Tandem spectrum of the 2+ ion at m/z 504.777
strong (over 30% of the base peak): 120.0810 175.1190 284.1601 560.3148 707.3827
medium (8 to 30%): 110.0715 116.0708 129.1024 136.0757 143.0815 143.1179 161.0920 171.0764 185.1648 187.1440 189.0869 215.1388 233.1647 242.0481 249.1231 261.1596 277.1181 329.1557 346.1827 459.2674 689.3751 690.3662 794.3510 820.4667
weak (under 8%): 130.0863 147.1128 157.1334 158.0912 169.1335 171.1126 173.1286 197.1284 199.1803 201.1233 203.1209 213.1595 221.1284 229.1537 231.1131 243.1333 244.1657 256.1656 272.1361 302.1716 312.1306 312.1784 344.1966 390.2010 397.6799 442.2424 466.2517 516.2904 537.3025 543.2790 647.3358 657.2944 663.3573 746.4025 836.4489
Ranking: {"STIFTIGNR": "99%"}
Modified residues: none | Backbone bonds with an ion: 6 of 8 | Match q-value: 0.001 | Measured neutral mass: 1007.539 Da
Fragment annotation: y6 at 707.3827, y5 at 560.3148, imm. F at 120.0810, b3-H2O at 284.1601, y1 at 175.1190, y7 at 820.4667, y4 at 459.2674, y3 at 346.1827, b2 at 189.0869, int(IF-CO) at 233.1647, a2 at 161.0920, b2-H2O at 171.0764, y6-H2O at 689.3751, int(TI-CO) at 187.1440, int(IG-CO) at 143.1179, y3-NH3 at 329.1557, int(FT) at 249.1231, int(TI) at 215.1388, int(IF) at 261.1596, y1-NH3 at 158.0912, y2-NH3 at 272.1361, y4-NH3 at 442.2424, int(FT-H2O) at 231.1131, int(TI-H2O) at 197.1284, b3 at 302.1716, int(FT-CO) at 221.1284, int(IG) at 171.1126

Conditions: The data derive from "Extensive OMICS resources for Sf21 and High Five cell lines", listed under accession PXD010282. Organisms in this study: Spodoptera frugiperda and Trichoplusia ni. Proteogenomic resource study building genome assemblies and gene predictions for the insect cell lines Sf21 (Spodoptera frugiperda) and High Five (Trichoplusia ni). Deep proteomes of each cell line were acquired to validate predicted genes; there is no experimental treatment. The sample: strain: Sf21; material: cells; extract: tryptic peptides, high pH reversed-phase prefractionated; method: MaxQuant Andromeda peak list, HCD FTMS. Digested with trypsin. The software merged each recognised isotope cluster into one peak at charge 1.